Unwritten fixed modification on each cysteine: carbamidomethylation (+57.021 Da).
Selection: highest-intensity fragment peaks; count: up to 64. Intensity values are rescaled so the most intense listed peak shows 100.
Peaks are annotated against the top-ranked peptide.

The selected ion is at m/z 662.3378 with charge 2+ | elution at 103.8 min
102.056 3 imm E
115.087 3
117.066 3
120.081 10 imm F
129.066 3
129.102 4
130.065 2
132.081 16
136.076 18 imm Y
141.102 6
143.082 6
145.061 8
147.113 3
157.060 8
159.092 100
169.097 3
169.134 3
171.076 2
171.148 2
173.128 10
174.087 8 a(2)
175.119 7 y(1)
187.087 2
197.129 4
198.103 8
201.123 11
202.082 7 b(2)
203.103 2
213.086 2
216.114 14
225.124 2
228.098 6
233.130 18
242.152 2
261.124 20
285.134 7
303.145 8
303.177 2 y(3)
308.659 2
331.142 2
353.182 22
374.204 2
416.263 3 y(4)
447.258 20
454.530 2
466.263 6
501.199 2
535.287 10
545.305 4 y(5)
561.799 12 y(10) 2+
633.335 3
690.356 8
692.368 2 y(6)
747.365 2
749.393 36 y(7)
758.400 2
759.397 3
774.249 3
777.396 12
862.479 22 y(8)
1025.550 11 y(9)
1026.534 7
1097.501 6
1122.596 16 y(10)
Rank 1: NSPYLGFELAGR - confident, 99%
Modifications: none; Theoretical neutral mass: 1322.6619 Da; Precursor mass error: -0.6 ppm; Explained intensity: 29%; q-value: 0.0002; Measured neutral mass: 1322.661 Da; Order not fixed by the main ion series: N1-S2, A10-G11

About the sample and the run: The protease here was trypsin. Mass spectrometer Q Exactive HF, fragmentation HCD.